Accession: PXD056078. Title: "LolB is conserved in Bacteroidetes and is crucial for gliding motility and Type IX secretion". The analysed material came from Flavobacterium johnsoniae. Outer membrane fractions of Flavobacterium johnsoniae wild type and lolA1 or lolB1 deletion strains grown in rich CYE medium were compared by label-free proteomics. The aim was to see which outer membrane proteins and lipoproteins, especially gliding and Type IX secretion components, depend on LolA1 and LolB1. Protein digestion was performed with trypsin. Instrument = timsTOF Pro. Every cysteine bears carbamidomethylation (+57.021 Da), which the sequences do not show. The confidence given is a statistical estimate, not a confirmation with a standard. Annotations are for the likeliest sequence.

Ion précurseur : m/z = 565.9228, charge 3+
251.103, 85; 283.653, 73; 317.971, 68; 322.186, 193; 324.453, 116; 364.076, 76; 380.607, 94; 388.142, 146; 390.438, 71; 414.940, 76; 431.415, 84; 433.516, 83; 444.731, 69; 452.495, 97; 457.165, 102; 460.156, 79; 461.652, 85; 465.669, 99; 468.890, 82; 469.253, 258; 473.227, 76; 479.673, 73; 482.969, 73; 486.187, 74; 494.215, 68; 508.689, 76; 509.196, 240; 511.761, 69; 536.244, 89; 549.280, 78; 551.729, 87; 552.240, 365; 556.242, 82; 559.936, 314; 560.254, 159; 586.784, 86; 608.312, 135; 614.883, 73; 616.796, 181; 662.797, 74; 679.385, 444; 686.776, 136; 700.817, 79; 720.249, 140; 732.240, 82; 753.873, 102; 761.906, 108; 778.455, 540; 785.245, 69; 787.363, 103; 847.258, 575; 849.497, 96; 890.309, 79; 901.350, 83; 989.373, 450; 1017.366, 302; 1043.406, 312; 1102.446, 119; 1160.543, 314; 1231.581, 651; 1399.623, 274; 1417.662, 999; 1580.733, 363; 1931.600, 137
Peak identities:
a2: 251.103
y4²⁺: 283.653
y2: 322.186
y3: 469.253
y12³⁺: 473.227
y9-H2O²⁺: 536.244
y4-NH3: 549.280
prec-NH3³⁺: 560.254
y5: 679.385
y12-NH3²⁺: 700.817
y6: 778.455
b7: 847.258
y7: 849.497
a9: 989.373
b9: 1017.366
y10: 1160.543
y11: 1231.581
y12: 1417.662
y13: 1580.733
Call: DYWAASDAVLPFFR with a potassium ion in place of a proton (+37.956 Da); the site is not settled - fairly confident
Protein match: TonB-linked outer membrane protein, SusC/RagA family (SAMN05444388_102376, A0A1M5J463); Residues: 953-966; Species: Flavobacterium johnsoniae; Precursor neutral mass: 1694.747 Da